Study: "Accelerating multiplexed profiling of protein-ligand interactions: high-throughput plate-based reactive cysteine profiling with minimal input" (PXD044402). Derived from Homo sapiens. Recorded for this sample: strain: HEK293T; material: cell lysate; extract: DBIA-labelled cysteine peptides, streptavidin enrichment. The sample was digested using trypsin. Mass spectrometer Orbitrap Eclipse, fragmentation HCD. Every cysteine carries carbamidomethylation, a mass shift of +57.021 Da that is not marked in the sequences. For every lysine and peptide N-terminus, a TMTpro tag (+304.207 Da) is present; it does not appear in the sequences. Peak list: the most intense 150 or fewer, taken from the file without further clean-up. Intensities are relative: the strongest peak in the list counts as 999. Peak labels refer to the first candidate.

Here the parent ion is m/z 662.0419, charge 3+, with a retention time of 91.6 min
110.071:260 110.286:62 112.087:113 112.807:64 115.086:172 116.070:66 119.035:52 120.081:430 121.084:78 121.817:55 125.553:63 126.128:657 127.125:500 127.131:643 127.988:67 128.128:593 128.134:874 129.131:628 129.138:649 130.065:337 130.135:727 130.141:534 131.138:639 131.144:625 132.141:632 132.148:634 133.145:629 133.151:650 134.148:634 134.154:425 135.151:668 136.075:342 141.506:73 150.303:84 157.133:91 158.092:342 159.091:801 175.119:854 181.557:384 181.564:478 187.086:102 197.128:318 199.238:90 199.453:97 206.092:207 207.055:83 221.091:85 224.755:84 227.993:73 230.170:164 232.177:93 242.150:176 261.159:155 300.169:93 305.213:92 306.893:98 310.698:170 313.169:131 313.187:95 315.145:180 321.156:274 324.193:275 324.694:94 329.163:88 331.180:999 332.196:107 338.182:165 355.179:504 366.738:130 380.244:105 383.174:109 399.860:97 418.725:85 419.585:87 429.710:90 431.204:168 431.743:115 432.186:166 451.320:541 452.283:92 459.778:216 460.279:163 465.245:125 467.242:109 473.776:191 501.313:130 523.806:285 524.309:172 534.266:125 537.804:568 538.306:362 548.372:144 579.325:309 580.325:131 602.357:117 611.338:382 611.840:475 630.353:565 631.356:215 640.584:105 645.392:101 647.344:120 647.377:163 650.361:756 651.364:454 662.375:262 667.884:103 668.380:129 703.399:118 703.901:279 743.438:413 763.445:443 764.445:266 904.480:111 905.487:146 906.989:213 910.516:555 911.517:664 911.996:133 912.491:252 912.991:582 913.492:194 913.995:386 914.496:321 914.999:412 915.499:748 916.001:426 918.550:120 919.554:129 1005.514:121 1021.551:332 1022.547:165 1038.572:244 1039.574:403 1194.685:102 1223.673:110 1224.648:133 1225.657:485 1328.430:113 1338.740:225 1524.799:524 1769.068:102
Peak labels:
175.119 → y(1) +R
338.182 → y(2) +Y
579.325 → y(4) +LQ
650.361 → y(5) +A
763.445 → y(6) +L
910.516 → y(7) +F
1038.572 → y(8) +Q
1224.648 → y(9) +W
647.377 → b(3) +RGE
324.193 → b(3)^2
473.776 → b(5)^2 +IW
537.804 → b(6)^2 +Q
611.338 → b(7)^2 +F
667.884 → b(8)^2 +L
703.399 → b(9)^2 +A
158.092 → y(1)-NH3
321.156 → y(2)-NH3
1021.551 → y(8)-NH3
501.313 → b(2)-NH3
630.353 → b(3)-NH3
743.438 → b(4)-NH3
313.187 → internal ALQ
332.196 → internal FLA
112.087 → Imm-R-NH3
120.081 → Imm-F
136.075 → Imm-Y
159.091 → Imm-W
305.213 → intact tag
126.128 → reporter
127.125 → reporter
127.131 → reporter
128.128 → reporter
128.134 → reporter
129.131 → reporter
129.138 → reporter
130.135 → reporter
130.141 → reporter
131.138 → reporter
131.144 → reporter
132.141 → reporter
132.148 → reporter
133.145 → reporter
133.151 → reporter
134.148 → reporter
134.154 → reporter
135.151 → reporter
121.084 → Imm-F M+1
324.694 → b(3)^2 M+1
538.306 → b(6)^2 M+1
580.325 → y(4) M+1
611.840 → b(7)^2 M+1
631.356 → b(3)-NH3 M+1
651.364 → y(5) M+1
668.380 → b(8)^2 M+1
764.445 → y(6) M+1
1022.547 → y(8)-NH3 M+1
Peptide: RGEIWQFLALQYR
Confidence in the match: 99%
Modifications: only the fixed ones
Chemical formula: C87[13C]7H143N23[15N]2O22
Calculated mass: 1983.1015 Da
Mass error: +1.2 ppm
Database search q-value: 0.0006
Protein: TBC1 domain family member 4 (TBC1D4, O60343)
Position in protein: 924-936
Species: Homo sapiens